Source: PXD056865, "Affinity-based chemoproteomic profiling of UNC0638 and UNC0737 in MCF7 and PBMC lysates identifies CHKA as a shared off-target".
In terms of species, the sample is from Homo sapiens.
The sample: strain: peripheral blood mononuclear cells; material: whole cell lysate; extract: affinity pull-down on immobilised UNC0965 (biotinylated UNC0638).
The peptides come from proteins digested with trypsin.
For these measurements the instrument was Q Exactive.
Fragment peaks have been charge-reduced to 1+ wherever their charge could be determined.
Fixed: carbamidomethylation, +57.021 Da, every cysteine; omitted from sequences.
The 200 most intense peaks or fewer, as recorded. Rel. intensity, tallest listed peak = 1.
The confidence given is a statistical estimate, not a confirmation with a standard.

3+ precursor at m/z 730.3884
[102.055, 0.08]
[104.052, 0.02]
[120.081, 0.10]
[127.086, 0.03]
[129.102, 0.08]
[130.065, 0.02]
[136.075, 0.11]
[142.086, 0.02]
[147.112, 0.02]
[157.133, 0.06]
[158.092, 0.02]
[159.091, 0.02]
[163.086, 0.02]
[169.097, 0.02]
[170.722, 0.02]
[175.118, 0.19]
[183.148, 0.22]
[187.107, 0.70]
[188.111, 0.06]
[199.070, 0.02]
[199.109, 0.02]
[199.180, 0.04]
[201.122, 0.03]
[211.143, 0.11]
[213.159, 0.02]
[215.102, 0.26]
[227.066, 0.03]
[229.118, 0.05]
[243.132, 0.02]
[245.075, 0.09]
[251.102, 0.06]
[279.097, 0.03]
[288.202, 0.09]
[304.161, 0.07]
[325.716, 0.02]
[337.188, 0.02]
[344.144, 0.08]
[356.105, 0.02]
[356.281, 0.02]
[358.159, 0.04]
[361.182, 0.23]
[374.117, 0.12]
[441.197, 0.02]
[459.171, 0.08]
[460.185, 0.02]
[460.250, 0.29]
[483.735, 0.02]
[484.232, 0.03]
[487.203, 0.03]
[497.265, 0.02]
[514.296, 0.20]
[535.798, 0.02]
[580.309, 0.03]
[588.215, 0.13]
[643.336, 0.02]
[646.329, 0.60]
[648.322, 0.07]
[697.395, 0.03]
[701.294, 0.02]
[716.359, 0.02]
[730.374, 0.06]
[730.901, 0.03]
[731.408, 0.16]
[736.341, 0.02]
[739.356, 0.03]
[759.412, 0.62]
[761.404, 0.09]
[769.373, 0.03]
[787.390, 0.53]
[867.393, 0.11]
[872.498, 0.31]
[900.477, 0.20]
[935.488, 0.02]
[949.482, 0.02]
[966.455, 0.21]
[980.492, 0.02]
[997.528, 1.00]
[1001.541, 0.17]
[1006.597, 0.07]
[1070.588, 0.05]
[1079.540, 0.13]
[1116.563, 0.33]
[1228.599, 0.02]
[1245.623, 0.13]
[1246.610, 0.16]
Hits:
1) MKDSYIEVLLPLGSEPELR, confident
Elemental formula: C98H161N23O31S | Calculated mass: 2188.1450 Da | Explained intensity: 32% | Cleavages seen: 10 of 18 | Source protein: Acyl-coenzyme A thioesterase 9, mitochondrial (ACOT9, Q9Y305) | Residues: 83-101 | Taxon: Homo sapiens | Measured neutral mass: 2188.143 Da | Residues whose order the peaks leave open: M1-E7, G13-S14, P16-E17
Explained peaks:
- y1, 175.118
- y2, 288.202
- y4, 514.296
- y5, 643.336
- y7, 787.390
- y8, 900.477
- y9, 997.528
- b7, 867.393
- b8, 966.455
- b8(2+), 483.735
- b9, 1079.540
- y1-NH3, 158.092
- y4-NH3, 497.265
- y7-H2O, 769.373
- y9-NH3, 980.492
- E immonium, 102.055
- M immonium, 104.052
- Y immonium, 136.075